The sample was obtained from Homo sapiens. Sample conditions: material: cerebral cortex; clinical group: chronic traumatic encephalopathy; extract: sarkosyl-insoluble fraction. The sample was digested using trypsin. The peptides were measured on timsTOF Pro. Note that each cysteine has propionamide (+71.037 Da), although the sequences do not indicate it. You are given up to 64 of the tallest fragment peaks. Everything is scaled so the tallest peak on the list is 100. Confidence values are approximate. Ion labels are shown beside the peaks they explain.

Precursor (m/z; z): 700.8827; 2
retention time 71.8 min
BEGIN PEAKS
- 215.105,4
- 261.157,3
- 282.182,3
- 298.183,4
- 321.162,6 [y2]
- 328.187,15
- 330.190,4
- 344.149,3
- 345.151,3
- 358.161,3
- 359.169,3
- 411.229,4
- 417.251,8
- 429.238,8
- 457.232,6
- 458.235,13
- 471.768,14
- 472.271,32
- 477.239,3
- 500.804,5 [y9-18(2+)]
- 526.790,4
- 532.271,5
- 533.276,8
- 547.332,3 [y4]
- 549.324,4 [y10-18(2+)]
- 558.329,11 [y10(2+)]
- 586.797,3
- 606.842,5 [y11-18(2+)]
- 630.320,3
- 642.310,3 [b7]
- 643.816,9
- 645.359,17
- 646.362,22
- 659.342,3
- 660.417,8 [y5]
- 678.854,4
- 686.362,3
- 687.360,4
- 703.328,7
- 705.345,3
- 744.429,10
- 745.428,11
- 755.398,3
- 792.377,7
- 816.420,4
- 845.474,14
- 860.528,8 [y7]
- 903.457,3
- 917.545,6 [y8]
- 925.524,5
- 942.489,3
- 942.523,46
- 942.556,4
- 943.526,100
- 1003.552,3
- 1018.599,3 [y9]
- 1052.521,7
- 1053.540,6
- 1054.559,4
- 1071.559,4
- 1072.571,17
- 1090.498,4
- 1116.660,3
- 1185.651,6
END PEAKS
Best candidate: GLDPTGTVILLCK (prob. 90%)
Mods: only the fixed ones
Molecular formula: C62H109N15O19S
Calculated mass: 1399.7745 Da
Error: -16.9 ppm
Backbone bonds with an ion: 8 of 12
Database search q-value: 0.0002
Source protein: Superkiller complex protein 2 (SKIC2, Q15477)
Neutral mass: 1399.751 Da